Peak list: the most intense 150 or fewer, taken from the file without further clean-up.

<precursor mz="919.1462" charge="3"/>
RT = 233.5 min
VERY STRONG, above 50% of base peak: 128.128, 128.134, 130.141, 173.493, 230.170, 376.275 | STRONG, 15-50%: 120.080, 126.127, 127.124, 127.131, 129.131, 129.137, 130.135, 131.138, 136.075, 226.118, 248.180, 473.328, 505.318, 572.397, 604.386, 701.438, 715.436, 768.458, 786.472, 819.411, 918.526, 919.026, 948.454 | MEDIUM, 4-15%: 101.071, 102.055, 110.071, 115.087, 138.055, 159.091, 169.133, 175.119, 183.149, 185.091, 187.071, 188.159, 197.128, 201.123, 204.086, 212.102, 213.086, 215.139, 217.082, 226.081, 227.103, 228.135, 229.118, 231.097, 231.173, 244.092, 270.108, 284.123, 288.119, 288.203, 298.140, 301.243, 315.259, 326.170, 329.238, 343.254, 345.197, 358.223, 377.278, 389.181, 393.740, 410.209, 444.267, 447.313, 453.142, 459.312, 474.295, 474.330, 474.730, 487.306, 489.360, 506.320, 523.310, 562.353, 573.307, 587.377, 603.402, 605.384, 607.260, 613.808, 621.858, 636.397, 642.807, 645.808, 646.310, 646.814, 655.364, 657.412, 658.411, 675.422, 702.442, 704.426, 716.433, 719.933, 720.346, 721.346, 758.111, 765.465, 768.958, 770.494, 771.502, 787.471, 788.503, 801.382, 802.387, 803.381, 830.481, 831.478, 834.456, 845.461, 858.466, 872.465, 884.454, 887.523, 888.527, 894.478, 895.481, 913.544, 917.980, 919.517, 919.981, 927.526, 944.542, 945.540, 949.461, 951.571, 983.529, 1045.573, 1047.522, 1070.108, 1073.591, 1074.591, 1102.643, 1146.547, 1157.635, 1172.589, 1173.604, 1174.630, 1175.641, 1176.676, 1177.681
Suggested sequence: (tmt)-DM(ox)DLVEVNEAFAPQYLAVEK(tmt) 99%
Mods: a TMT 6/10/11-plex tag on the N-terminus, oxidation on M2 and a TMT 6/10/11-plex tag on K20
Formula: C118[13C]8H197N25[15N]2O39S
Error: -0.9 ppm
Explained intensity: 50%
Backbone bonds with an ion: 13 of 19
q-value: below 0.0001
Source protein: Acetyl-CoA acyltransferase 2 (ACAA2, A0A8D0NUH5)
Protein's organism: Sus scrofa
Residues the ladder does not order: M2-D3, N8-A12, P13-Q14
Annotated peaks:
376.275  y1
230.170  whole tag
128.134  reporter
130.141  reporter
128.128  reporter
129.131  reporter
127.131  reporter
505.318  y2
127.124  reporter
129.137  reporter
120.080  imm. F
130.135  reporter
126.127  reporter
131.138  reporter
948.454  b6
604.386  y3
819.411  b5
136.075  imm. Y
675.422  y4
377.278  y1 M+1
1176.676  y8
788.503  y5
1047.522  b7
949.461  b6 M+1
770.494  y5-H2O
389.181  int PQY
657.412  y4-H2O
951.571  y6
102.055  imm. E
231.173  whole tag M+1
884.454  b6-CH4SO
487.306  y2-H2O
506.320  y2 M+1
1177.681  y8 M+1
720.346  b4
605.384  y3 M+1
721.346  b4 M+1
101.071  imm. Q
345.197  b1
607.260  b3
983.529  b7-CH4SO
573.307  int PQYLA
771.502  y5-H2O M+1
658.411  y4-H2O M+1

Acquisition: Source species: Sus scrofa domesticus. Sample details: strain: Large White; material: myocardial tissue. Protein cleavage by trypsin. Note that the data were acquired on Orbitrap Fusion with HCD fragmentation.